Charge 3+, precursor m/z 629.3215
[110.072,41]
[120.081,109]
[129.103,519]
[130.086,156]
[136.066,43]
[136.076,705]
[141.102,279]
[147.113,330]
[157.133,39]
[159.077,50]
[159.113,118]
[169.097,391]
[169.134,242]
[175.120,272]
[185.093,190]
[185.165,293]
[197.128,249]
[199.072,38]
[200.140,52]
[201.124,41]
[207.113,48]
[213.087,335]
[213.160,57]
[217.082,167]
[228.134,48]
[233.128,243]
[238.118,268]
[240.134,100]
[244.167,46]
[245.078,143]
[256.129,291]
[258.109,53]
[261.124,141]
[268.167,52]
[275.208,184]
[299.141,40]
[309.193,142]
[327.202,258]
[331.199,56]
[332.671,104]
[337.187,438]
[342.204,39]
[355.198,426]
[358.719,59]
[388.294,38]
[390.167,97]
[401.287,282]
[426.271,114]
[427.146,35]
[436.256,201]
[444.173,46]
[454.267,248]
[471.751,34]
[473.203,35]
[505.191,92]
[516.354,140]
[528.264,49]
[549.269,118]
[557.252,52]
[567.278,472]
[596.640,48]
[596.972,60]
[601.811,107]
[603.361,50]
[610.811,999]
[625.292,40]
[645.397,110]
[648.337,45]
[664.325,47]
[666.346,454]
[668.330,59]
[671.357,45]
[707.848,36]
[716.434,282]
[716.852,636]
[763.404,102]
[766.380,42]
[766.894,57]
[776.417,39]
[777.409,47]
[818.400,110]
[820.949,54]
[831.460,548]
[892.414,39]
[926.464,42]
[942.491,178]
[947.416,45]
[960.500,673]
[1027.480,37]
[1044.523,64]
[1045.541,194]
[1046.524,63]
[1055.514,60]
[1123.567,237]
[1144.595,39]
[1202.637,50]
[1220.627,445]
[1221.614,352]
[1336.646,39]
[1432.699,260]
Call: VPASVPDPYEDAEQLKK - 90%; alternatively PVASVPDPYEDAEQLKK - 5%
The order of two neighbouring residues is in doubt.
Mods: none | Explained intensity: 77% | Bond coverage: 15 of 16 | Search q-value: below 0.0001
Fragment ions for the first candidate: 147.11 is y1 | 275.21 is y2 | 388.29 is y3 | 516.35 is y4 | 645.40 is y5 | 716.43 is y6 | 358.72 is y6++ | 831.46 is y7 | 960.50 is y8 | 1123.57 is y9 | 1220.63 is y10 | 610.81 is y10++ | 668.33 is y11++ | 1432.70 is y12 | 716.85 is y12++ | 766.38 is y13++ | 197.13 is b2 | 268.17 is b3 | 355.20 is b4 | 454.27 is b5 | 666.35 is b7 | 763.40 is b8 | 926.46 is b9 | 1055.51 is b10 | 129.10 is y1-H2O | 130.09 is y1-NH3 | 942.49 is y8-H2O | 471.75 is y8-H2O++ | 601.81 is y10-H2O++ | 707.85 is y12-H2O++ | 337.19 is b4-H2O | 436.26 is b5-H2O | 648.34 is b7-H2O | 169.13 is a2 | 327.20 is a4 | 426.27 is a5 | 141.10 is int. PA-CO | 159.08 is int. AS | 169.10 is int. PA | 185.09 is int. PD-CO | 213.09 is int. PD | 217.08 is int. ED-CO | 233.13 is int. PY-CO | 238.12 is int. PAS-H2O | 245.08 is int. ED | 256.13 is int. PAS | 258.11 is int. EQ | 261.12 is int. PY | 390.17 is int. PYE | 444.17 is int. DAEQ | 473.20 is int. PDPY | 505.19 is int. DPYE | 567.28 is int. PASVPD | 136.08 is immonium Y

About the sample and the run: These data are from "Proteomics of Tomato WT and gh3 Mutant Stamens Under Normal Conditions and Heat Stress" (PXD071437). Taxon: Solanum lycopersicum. The sample: strain: Micro-Tom; material: stamens from 10 mm floral buds. Digestion: trypsin. Source instrument: Q Exactive.